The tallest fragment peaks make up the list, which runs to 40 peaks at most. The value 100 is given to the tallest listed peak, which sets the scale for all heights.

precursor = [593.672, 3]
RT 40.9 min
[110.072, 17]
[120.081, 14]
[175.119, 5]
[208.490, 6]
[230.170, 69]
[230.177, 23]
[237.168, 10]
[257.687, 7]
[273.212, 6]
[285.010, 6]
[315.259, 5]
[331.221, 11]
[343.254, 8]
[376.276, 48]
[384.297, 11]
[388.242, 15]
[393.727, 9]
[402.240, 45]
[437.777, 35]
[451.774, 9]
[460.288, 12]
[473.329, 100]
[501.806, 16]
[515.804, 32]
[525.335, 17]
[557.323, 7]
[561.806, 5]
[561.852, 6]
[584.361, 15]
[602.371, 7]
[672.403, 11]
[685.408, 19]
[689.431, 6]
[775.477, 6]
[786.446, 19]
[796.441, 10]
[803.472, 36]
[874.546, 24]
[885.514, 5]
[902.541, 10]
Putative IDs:
- [+229.1629]-RGVFNVQM[+15.9949]EPK[+229.1629], probability 99%
Mods: a TMT 6/10/11-plex tag on the N-terminus, oxidation on M8 and a TMT 6/10/11-plex tag on K11; Molecular formula: C73[13C]8H133N19[15N]2O21S; Taxon: Homo sapiens
Annotated peaks:
  120.08 F immonium
  230.17 intact tag
  237.17 y2++
  376.28 y1
  393.73 b5-NH3++
  402.24 b5++
  451.77 b6++
  473.33 y2
  515.80 b7++
  525.34 b3-NH3
  584.36 y3-H2O
  602.37 y3
  672.40 b4-NH3
  685.41 y4-CH4SO
  689.43 b4
  775.48 a5
  786.45 b5-NH3
  803.47 b5
  874.55 a6
  885.51 b6-NH3
  902.54 b6

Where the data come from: The material is from Homo sapiens. The digesting enzyme was trypsin. The measurements used Q Exactive HF as the mass spectrometer and HCD for fragmentation.